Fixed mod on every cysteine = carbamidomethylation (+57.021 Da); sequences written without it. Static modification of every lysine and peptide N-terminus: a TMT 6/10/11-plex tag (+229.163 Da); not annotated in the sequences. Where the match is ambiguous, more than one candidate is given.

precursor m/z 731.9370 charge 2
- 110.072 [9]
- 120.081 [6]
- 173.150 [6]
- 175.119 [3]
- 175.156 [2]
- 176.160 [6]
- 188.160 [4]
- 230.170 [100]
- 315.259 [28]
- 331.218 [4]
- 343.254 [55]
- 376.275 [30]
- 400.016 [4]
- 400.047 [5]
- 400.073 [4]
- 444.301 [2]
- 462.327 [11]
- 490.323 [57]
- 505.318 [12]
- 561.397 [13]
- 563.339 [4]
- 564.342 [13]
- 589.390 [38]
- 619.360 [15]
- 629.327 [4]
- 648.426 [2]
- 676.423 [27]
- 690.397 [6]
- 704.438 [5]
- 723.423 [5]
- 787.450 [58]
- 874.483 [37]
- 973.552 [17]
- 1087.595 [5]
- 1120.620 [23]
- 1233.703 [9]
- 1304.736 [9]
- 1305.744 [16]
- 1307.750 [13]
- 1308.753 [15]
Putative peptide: LFVSPANEK (0.99)
Modified residues: only the fixed ones | Error: -0.2 ppm | Explained intensity: 80% | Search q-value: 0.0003 | Source protein: Coiled-coil domain-containing protein 174 (Ccdc174, Q5PQS7) | Protein positions: 203-211 | Observed mass: 1461.859 Da
Matched peaks: 120.081 = imm F, 230.170 = whole tag, 315.259 = a1, 343.254 = b1, 376.275 = y1, 462.327 = a2, 490.323 = b2, 505.318 = y2, 561.397 = a3, 589.390 = b3, 619.360 = y3, 648.426 = a4, 676.423 = b4, 690.397 = y4, 723.423 = precursor-NH3(2+), 787.450 = y5, 874.483 = y6, 973.552 = y7, 1087.595 = b8, 1120.620 = y8

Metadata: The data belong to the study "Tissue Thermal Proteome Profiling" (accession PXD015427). Species: Rattus norvegicus. Digestion protease: trypsin. Fragmentation: HCD; instrument: Q Exactive.